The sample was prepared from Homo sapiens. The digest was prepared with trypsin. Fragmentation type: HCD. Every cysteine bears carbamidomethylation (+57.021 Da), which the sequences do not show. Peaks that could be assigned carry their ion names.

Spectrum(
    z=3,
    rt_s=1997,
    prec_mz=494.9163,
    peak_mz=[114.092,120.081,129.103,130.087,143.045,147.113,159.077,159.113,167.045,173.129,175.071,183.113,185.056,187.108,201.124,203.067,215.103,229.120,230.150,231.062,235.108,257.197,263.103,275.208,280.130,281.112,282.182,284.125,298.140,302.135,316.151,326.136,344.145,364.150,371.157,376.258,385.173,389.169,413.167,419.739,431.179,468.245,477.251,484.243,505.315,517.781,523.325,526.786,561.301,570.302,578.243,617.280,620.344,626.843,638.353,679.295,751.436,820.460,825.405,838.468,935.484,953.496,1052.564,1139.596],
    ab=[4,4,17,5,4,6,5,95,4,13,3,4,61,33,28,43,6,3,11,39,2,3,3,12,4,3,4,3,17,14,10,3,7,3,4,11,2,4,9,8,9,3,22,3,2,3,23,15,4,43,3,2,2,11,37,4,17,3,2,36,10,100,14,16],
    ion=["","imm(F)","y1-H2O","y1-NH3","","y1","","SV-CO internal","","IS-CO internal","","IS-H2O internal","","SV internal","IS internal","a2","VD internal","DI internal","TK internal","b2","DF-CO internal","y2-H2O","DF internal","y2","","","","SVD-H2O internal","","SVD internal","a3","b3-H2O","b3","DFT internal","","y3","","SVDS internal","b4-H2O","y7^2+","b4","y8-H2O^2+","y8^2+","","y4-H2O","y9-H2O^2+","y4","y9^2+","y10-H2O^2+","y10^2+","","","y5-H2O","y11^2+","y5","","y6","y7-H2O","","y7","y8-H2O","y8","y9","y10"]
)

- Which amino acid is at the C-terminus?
  Lysine, written K.

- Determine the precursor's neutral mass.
  1481.727 Da. Working: subtract the proton mass 1.00728 from the m/z, then multiply by 3.

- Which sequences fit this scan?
  DDISVDSLDFTKK
Match confidence: 0.99